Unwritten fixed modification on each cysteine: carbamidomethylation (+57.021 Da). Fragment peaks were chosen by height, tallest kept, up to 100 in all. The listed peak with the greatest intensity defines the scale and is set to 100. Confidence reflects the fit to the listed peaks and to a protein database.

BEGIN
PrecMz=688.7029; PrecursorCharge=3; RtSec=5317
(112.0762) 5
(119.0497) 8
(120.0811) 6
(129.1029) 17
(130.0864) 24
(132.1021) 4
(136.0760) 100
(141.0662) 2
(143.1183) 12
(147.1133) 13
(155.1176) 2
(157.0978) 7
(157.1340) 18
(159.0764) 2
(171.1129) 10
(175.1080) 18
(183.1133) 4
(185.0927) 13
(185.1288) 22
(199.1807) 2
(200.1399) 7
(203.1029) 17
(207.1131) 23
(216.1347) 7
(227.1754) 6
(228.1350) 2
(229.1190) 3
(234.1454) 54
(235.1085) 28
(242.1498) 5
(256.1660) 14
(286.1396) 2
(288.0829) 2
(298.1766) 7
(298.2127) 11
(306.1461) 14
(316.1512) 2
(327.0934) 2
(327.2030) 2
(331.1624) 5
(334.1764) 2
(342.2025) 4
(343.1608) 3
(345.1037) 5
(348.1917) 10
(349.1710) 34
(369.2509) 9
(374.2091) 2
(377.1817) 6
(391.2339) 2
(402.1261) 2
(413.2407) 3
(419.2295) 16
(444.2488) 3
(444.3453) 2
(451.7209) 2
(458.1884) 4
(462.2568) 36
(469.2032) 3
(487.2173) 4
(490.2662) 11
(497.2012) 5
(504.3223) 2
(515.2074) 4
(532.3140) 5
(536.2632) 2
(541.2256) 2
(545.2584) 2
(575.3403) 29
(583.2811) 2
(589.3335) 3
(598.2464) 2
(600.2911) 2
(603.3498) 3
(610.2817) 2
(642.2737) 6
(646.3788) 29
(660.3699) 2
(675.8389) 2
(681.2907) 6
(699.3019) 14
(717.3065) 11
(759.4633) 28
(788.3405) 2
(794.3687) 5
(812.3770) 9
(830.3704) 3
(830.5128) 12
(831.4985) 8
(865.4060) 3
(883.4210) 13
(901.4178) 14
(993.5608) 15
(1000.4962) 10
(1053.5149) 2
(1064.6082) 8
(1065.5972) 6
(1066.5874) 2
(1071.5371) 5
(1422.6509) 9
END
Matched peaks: 129.1029: y1-H2O | 130.0864: y1-NH3 | 136.0760: imm Y | 143.1183: internal LG-CO | 147.1133: y1 | 157.1340: internal IA-CO | 171.1129: internal LG | 175.1080: a2 | 185.0927: b2-H2O | 185.1288: internal IA | 199.1807: internal IL-CO | 203.1029: b2 | 207.1131: internal AY-CO | 216.1347: y2-H2O | 227.1754: internal IL | 228.1350: internal LGG | 229.1190: internal LD | 234.1454: y2 | 235.1085: internal AY | 242.1498: internal GIA | 256.1660: internal ALA | 286.1396: internal DGI | 288.0829: internal GDD | 298.1766: b3-H2O | 298.2127: internal LAI | 306.1461: internal AYA | 316.1512: internal LDS | 331.1624: y3-H2O | 334.1764: internal VAY | 342.2025: internal ILD | 343.1608: internal LGGD | 345.1037: internal GGDD | 348.1917: internal YAL | 349.1710: y3 | 369.2509: internal ALAI | 413.2407: internal AILD | 419.2295: internal AYAL | 444.2488: y4-H2O | 462.2568: y4 | 545.2584: b6 | 575.3403: y5 | 642.2737: b7-H2O | 646.3788: y6 | 699.3019: b8-H2O | 717.3065: b8 | 759.4633: y7 | 812.3770: b9-H2O | 883.4210: b10-H2O | 993.5608: y9 | 1000.4962: b11 | 1053.5149: b12-H2O | 1064.6082: y10 | 1071.5371: b12
Peptide: TTLGGDDGIAVAYALAILDSK (prob. 99%)
Molecular formula: C91H150N22O32; Precursor error: +4.0 ppm; Bonds covered: 12 of 20

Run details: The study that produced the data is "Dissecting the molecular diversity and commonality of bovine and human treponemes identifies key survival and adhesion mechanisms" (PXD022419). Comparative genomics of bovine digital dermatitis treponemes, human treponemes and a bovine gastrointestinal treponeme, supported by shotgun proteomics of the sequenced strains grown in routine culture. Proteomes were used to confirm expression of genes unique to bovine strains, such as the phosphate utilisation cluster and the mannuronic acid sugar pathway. Experimental condition: material: cell pellet. Protease used: trypsin. These spectra were measured on Q Exactive.